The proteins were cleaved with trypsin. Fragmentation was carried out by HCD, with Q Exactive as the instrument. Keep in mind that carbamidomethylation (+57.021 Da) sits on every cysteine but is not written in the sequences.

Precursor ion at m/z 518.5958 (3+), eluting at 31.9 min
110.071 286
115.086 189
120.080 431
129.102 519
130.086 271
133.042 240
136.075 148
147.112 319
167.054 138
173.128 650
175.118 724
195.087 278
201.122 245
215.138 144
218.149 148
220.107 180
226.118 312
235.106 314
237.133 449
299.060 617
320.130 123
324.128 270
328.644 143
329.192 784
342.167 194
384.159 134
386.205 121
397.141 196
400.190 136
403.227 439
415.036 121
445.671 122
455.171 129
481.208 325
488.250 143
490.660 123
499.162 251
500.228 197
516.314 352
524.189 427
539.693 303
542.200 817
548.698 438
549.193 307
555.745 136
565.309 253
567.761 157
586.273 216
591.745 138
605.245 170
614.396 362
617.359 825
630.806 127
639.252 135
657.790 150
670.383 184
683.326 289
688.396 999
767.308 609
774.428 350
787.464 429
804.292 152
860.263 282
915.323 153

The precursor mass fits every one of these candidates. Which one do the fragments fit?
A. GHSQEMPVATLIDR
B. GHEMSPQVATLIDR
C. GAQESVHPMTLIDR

B fits best. In terms of matched b and y ions, the counts are 9 for A, 14 for B and 4 for C.

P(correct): 0.99
Peak identities:
110.071,H immonium
175.118,y1
195.087,b2
320.130,b6²⁺
324.128,b3
384.159,b7²⁺
386.205,y3-NH3
403.227,y3
455.171,b4
516.314,y4
524.189,b5-H2O
542.200,b5
567.761,b11-NH3²⁺
617.359,y5
639.252,b6
670.383,y6-H2O
688.396,y6
767.308,b7
787.464,y7